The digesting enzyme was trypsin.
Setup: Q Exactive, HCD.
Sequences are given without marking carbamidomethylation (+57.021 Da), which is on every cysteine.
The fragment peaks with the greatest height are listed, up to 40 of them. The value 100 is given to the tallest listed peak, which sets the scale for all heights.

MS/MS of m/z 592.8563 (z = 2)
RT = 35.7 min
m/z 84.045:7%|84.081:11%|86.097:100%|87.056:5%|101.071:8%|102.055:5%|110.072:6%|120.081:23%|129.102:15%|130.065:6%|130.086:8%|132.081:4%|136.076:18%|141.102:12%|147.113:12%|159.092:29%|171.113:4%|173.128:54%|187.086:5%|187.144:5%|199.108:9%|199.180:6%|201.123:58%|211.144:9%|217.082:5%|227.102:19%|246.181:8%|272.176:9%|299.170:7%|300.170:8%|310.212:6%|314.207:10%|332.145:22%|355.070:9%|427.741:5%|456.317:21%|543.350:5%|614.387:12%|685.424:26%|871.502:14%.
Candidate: SLLWAASPLVK, probability 99%
Mods: none | Calculated monoisotopic mass: 1183.6965 Da | Mass error: +1.3 ppm | Intensity explained: 69% | Precursor neutral mass: 1183.698 Da | Order not shown by the fragments: S1-L2, P8-L9
Ions assigned: 147.113 (y1), 246.181 (y2), 456.317 (y4), 543.350 (y5), 272.176 (y5^2+), 614.387 (y6), 685.424 (y7), 871.502 (y8), 201.123 (b2), 314.207 (b3), 129.102 (y1-H2O), 130.086 (y1-NH3), 427.741 (y8-NH3^2+), 173.128 (a2), 211.144 (internal PL), 300.170 (internal LW), 310.212 (internal PLV), 84.081 (imm(K-NH3)), 86.097 (imm(L/I)), 159.092 (imm(W))